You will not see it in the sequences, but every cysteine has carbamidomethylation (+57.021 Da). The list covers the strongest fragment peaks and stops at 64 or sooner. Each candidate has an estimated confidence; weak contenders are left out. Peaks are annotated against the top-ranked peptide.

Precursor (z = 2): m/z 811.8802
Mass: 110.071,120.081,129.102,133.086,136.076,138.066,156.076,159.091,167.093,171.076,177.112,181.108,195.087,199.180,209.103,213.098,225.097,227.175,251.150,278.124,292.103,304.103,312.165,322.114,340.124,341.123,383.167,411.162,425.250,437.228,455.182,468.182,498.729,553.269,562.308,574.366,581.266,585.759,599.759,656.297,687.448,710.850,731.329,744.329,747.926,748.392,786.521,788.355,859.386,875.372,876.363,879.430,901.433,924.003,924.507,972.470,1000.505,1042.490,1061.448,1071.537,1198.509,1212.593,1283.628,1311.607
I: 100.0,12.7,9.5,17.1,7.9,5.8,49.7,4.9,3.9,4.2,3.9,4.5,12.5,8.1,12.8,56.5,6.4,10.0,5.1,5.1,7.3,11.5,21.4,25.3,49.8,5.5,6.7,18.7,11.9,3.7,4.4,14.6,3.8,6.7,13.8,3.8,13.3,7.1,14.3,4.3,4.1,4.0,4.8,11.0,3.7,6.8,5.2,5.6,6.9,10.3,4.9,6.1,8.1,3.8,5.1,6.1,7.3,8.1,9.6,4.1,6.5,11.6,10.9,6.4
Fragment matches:
156.08  y1
213.10  y2
312.17  y3
425.25  y4
562.31  y5
748.39  y6
879.43  y7
1042.49  y8
1212.59  y10
1283.63  y11
710.85  y12++
340.12  b3
411.16  b4
468.18  b5
581.27  b6
744.33  b7
875.37  b8
1061.45  b9
1198.51  b10
599.76  b10++
656.30  b11++
138.07  y1-H2O
195.09  y2-H2O
322.11  b3-H2O
383.17  a4
553.27  a6
181.11  internal HA-CO
209.10  internal HA
225.10  internal SH
251.15  internal HL
437.23  internal WHL
455.18  internal MWH
110.07  immonium H
136.08  immonium Y
159.09  immonium W
Sequence: DSHAGLYMWHLVGH (confidence 99%)
Modifications: none
Chemical formula: C74H103N21O19S
Monoisotopic mass: 1621.7460 Da
Intensity explained: 75%
Taxon: Homo sapiens
Precursor neutral mass: 1621.746 Da
Order not fixed by the main ion series: D1-S2

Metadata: The sample analysed here came from Homo sapiens. The sample: material: urine; clinical group: healthy; extract: protein fraction (ultrafiltration retentate, digested); fraction: fraction 7-9; method: LC-MS/MS, Q Exactive. The data were collected using HCD fragmentation.